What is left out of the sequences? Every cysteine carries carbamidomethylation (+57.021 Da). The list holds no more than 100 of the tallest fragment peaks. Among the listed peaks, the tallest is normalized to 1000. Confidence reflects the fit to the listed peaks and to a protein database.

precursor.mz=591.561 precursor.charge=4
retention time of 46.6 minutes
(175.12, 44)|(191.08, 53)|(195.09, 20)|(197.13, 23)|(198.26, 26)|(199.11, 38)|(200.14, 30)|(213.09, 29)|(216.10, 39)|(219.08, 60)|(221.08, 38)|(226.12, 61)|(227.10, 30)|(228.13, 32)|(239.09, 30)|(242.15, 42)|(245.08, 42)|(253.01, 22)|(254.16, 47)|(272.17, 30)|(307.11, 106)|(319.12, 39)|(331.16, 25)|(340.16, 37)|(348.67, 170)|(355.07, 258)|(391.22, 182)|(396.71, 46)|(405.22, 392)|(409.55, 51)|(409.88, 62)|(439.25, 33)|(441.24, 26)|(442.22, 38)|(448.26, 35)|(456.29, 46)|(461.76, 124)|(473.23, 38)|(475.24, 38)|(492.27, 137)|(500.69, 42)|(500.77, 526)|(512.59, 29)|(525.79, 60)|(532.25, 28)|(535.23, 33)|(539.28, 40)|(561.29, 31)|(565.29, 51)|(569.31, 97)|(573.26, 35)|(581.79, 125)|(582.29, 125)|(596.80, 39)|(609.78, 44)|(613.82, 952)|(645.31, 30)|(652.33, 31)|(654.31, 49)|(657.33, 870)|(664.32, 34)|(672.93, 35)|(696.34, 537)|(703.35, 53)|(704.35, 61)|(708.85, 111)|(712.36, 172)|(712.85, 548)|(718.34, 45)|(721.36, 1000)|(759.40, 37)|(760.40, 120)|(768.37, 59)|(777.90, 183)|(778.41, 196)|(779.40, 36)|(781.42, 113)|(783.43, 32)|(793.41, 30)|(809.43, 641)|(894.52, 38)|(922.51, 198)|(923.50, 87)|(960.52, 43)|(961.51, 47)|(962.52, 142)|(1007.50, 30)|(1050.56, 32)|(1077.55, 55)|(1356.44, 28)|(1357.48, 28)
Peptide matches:
#1 PRPSSGNLLQSPEPSYGPARPR, probability 99%
PTMs: none; Elemental formula: C102H163N33O32; Calculated mass: 2362.2142 Da; Backbone bonds with an ion: 11 of 21; From protein: Ras/Rap GTPase-activating protein SynGAP (SYNGAP1, Q96PV0); Location: 1084-1105; Protein's organism: Homo sapiens; Observed mass: 2362.215 Da
Explained peaks: 721.36 = y13(2+), 613.82 = y11(2+), 657.33 = y12(2+), 809.43 = b8, 712.85 = y13-NH3(2+), 696.34 = b7, 500.77 = y9(2+), 405.22 = b8(2+), 922.51 = b9, 778.41 = y14(2+) 13C, 777.90 = y14(2+), 712.36 = y13-H2O(2+), 348.67 = b7(2+), 582.29 = b6, 461.76 = b9(2+), 569.31 = b11(2+), 409.88 = y11(3+) 13C, 226.12 = internal-GPA, 525.79 = b10(2+), 565.29 = y10(2+), 409.55 = y11(3+), 254.16 = b2, 396.71 = b8-NH3(2+), 175.12 = y1, 242.15 = internal-LQ, 216.10 = internal-QS, 199.11 = internal-PE-CO, 894.52 = a9, 340.16 = b7-NH3(2+), 228.13 = internal-NL, 227.10 = internal-PE, 200.14 = internal-NL-CO, 272.17 = y2

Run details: The analysed material came from Homo sapiens. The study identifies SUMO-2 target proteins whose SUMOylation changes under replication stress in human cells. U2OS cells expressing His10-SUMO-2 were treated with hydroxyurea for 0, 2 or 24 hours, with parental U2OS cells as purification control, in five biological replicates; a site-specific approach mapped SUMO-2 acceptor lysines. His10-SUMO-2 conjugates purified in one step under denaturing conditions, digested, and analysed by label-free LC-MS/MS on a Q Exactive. Recorded for this sample: strain: U2OS; extract: His10-SUMO-2 conjugate purification (denaturing). Proteins were proteolysed with trypsin. Frag. method: HCD.